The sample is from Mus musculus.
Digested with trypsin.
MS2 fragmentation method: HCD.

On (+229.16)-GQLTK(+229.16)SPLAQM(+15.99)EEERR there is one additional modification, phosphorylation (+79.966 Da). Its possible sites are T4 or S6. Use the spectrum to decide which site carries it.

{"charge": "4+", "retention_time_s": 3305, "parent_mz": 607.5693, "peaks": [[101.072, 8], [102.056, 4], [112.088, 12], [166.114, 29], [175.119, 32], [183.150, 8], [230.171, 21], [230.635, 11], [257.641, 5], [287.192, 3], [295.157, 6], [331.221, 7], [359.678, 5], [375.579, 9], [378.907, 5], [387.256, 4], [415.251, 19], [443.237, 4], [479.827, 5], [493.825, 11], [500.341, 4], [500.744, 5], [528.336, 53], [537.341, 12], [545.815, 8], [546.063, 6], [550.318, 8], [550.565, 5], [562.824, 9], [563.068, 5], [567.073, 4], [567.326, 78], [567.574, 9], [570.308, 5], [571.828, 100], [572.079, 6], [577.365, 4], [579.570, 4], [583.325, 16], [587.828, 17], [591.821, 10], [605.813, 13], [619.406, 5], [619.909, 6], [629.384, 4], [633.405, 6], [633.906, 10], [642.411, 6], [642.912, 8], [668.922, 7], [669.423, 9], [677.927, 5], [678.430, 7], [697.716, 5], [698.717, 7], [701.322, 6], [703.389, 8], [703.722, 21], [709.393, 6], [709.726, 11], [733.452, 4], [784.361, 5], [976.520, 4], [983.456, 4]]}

Placement on S6 fits b5++ at 493.825 and b4 at 629.384; placement on T4 does not. The modification sits at S6, so the peptide is (+229.16)-GQLTK(+229.16)S(+79.97)PLAQM(+15.99)EEERR.

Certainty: 0.99
Annotation: 528.336 is b3; 175.119 is y1; 166.114 is y2++; 230.171 is whole tag; 415.251 is b2; 112.088 is imm. R-NH3; 493.825 is b5++; 230.635 is y3++; 633.906 is b8-H3PO4++ M+1; 669.423 is b9-H3PO4++ M+1; 101.072 is imm. Q; 331.221 is y2; 668.922 is b9-H3PO4++; 633.405 is b8-H3PO4++; 295.157 is y4++; 701.322 is y5-NH3; 709.393 is b9-NH3++; 359.678 is y5++; 500.341 is a3; 443.237 is y3-NH3; 102.056 is imm. E; 629.384 is b4; 387.256 is a2; 287.192 is b1